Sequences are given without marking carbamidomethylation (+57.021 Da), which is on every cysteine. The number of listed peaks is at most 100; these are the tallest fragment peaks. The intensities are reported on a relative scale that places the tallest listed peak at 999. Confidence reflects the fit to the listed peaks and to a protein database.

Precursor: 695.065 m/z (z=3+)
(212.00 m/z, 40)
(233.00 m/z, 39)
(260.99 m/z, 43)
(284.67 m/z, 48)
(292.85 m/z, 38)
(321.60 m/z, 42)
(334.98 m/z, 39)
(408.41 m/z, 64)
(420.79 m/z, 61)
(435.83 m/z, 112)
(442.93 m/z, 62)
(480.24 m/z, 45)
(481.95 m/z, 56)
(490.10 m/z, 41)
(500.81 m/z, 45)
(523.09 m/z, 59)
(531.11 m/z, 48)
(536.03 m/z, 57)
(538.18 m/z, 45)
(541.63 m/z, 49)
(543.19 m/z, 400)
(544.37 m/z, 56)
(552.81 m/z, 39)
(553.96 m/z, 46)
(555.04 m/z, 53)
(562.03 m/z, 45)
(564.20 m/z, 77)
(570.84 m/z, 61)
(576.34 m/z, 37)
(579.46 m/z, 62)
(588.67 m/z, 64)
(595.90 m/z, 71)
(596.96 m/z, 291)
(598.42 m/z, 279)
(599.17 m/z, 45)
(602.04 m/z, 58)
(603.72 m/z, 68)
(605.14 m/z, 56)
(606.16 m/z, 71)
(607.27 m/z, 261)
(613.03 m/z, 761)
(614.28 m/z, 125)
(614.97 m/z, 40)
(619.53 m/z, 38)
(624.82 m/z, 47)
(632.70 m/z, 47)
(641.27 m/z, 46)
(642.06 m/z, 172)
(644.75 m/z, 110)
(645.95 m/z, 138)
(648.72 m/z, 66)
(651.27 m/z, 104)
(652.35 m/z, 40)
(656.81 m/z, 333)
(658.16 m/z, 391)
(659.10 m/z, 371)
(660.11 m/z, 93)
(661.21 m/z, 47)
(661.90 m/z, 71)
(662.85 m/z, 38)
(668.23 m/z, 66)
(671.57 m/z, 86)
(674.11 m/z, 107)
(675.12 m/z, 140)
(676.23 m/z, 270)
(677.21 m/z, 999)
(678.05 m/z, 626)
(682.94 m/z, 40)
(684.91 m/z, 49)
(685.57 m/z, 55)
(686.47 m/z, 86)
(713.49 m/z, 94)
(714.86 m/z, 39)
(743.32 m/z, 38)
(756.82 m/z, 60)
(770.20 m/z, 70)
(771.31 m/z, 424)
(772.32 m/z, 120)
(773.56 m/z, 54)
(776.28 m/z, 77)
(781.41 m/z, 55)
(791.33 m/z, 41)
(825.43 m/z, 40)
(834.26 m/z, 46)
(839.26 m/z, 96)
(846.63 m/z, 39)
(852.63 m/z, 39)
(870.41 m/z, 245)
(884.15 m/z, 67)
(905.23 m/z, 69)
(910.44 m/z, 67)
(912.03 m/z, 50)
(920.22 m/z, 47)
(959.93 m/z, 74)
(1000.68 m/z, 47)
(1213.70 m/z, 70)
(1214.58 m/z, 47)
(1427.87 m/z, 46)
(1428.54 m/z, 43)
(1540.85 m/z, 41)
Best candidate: IFSPNVIDITLVDLPGITR
Confidence in the match: high, 90%
Molecular formula: C96H159N23O28
Matched intensity: 27%
Cleavages seen: 4 of 18
Order not shown by the fragments: I1-F2, S3-V6, I7-L11, V12-L14, P15-R19
Fragment annotation: b2 = 260.99 | y8++ = 435.83 | y5 = 543.19 | y5 isotope = 544.37 | b11-H2O++ = 598.42 | b11++ = 607.27 | y12++ or b12++ = 656.81 | b6 = 658.16 | y13++ = 713.49 | y7 or b7 = 771.31 | b16-H2O++ or b16-NH3++ = 839.26 | y8 = 870.41 | y17++ = 912.03 | b11 = 1213.70 | b11 isotope = 1214.58 | b14 = 1540.85

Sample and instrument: Digested with trypsin. Tandem mass spectra were obtained by CID. Fragment masses are of low resolution, good to about 0.5 m/z.